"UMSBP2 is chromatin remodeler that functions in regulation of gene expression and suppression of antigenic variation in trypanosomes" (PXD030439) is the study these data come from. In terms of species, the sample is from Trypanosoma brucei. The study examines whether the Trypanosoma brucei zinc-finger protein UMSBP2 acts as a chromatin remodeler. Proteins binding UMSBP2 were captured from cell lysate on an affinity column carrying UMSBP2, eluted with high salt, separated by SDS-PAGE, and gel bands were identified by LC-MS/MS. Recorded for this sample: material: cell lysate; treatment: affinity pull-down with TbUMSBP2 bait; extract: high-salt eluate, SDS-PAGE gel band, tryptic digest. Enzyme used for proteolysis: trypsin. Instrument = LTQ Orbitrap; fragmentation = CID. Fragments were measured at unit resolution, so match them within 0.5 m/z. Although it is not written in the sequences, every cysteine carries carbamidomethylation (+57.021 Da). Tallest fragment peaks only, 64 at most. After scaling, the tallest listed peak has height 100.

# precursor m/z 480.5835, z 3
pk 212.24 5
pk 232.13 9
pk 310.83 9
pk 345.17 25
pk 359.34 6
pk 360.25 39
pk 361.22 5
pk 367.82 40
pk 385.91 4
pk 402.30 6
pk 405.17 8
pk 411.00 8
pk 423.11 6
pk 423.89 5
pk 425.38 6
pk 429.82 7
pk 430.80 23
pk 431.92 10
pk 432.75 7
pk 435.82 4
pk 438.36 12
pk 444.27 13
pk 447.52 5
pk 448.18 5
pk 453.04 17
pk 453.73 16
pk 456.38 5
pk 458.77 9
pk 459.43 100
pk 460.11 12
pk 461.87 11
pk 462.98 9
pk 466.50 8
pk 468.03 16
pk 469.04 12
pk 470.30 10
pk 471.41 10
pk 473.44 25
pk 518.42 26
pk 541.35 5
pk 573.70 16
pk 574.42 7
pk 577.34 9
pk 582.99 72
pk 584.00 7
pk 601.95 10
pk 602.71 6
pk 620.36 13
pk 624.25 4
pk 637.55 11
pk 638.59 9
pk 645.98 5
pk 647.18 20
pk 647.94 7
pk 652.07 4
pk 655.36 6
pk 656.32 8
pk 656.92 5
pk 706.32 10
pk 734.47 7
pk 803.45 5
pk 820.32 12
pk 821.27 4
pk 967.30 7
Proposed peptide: M[Oxidation]KETAENFLGRK
Match confidence: secure, 99%
Mods: oxidation on M1
Calculated monoisotopic mass: 1438.7238 Da
Intensity explained: 41%
Bond coverage: 8 of 11
Source protein: Heat shock 70 kDa protein, mitochondrial, putative (Tb06.4F7.750, Q585X3)
Measured neutral mass: 1438.729 Da
Annotation:
360.25 y3
473.44 y4
620.36 y5
310.83 y5^2
734.47 y6
367.82 y6^2
468.03 y8^2
518.42 y9^2
582.99 y10^2
405.17 b3
577.34 b5
706.32 b6
820.32 b7
967.30 b8
456.38 y4-NH3
458.77 y8-H2O^2
647.18 y11^2 or b11^2
361.22 y3 13C
821.27 b7 13C